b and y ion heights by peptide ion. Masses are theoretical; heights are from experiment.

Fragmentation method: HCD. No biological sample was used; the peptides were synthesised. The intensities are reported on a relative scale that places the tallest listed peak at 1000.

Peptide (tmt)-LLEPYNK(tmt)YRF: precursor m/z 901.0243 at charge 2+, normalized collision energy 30
1. m=322.187 i=40 [y2]
2. m=343.254 i=720 [b1]
3. m=456.338 i=500 [b2]
4. m=485.251 i=40 [y3]
5. m=585.381 i=1000 [b3]
6. m=608.837 i=310 [y7++]
7. m=658.903 i=40 [b7++]
8. m=673.359 i=30 [y8++]
9. m=682.434 i=40 [b4]
10. m=729.901 i=50 [y9++]
11. m=818.485 i=280 [b9++]
12. m=842.509 i=50 [y4]
13. m=956.552 i=40 [y5]
14. m=1216.668 i=670 [y7]
15. m=1345.710 i=180 [y8]
16. m=1458.794 i=180 [y9]

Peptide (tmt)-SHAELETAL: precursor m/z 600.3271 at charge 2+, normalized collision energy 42
1. m=132.102 i=70 [y1]
2. m=203.139 i=60 [y2]
3. m=317.202 i=90 [b1]
4. m=327.674 i=1000 [b4++]
5. m=384.216 i=230 [b5++]
6. m=448.737 i=70 [b6++]
7. m=454.261 i=440 [b2]
8. m=525.298 i=250 [b3]
9. m=654.341 i=590 [b4]
10. m=767.425 i=110 [b5]
11. m=896.468 i=60 [b6]

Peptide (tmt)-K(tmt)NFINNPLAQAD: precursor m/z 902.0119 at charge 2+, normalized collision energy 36
1. m=134.045 i=50 [y1]
2. m=205.082 i=10 [y2]
3. m=333.140 i=20 [y3]
4. m=587.428 i=40 [b1]
5. m=595.358 i=1000 [b6++]
6. m=614.314 i=20 [y6]
7. m=643.885 i=200 [b7++]
8. m=700.427 i=200 [b8++]
9. m=735.945 i=100 [b9++]
10. m=799.975 i=20 [b10++]
11. m=848.539 i=50 [b3]
12. m=961.624 i=40 [b4]
13. m=1075.666 i=60 [b5]
14. m=1189.709 i=110 [b6]
15. m=1399.846 i=10 [b8]

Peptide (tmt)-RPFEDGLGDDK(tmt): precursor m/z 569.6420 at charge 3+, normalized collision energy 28
1. m=376.276 i=200 [y1]
2. m=380.221 i=67 [b4++]
3. m=437.735 i=1000 [b5++]
4. m=466.245 i=67 [b6++]
5. m=491.303 i=200 [y2]
6. m=522.787 i=133 [b7++]
7. m=551.298 i=67 [b8++]
8. m=608.812 i=333 [b9++]
9. m=663.351 i=200 [y4]
10. m=666.325 i=133 [b10++]
11. m=833.457 i=200 [y6]